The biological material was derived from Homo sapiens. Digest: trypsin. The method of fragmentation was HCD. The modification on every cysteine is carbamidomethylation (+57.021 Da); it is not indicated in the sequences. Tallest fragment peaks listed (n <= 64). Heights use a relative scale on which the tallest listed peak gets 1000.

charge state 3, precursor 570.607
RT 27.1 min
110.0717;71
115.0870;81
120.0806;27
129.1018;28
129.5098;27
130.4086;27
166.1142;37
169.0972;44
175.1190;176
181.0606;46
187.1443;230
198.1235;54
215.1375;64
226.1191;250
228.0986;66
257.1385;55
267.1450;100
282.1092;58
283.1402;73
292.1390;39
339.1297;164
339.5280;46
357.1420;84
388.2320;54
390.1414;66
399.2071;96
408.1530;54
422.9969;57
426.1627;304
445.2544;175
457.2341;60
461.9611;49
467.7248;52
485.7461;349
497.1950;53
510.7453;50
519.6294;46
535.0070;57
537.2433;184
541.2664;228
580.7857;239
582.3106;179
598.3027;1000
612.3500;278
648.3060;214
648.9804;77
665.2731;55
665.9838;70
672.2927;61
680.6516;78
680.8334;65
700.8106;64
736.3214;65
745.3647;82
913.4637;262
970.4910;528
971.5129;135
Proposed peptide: [Gln->pyro-Glu]-QSTGSAPQGPAYHGVNR
Confidence in the match: secure
Close rivals: nothing close
Mods: cyclisation to pyroglutamate on the N-terminus | Matched intensity: 59% | Bonds covered: 9 of 16 | Protein match: AT-rich interactive domain-containing protein 1A (ARID1A, O14497) | Position in protein: 1512-1528 | Precursor neutral mass: 1708.799 Da | Order not fixed by the main ion series: Q1-G4, S5-A6, P7-Q8, P10-A11, V15-N16
Fragment matches: y1 175.12, y3 388.23, y4 445.25, y5 582.31, y6 745.36, y8 913.46, y8^2+ 457.23, y9 970.49, y9^2+ 485.75, y11^2+ 598.30, b4 357.14, y5-NH3^2+ 283.14, y10-NH3^2+ 541.27, b2-H2O 181.06, b3-H2O 282.11, b4-H2O 339.13, b5-H2O 426.16, b6-H2O 497.20, AP internal 169.10, PQ-CO internal 198.12, PQ internal 226.12, H immonium 110.07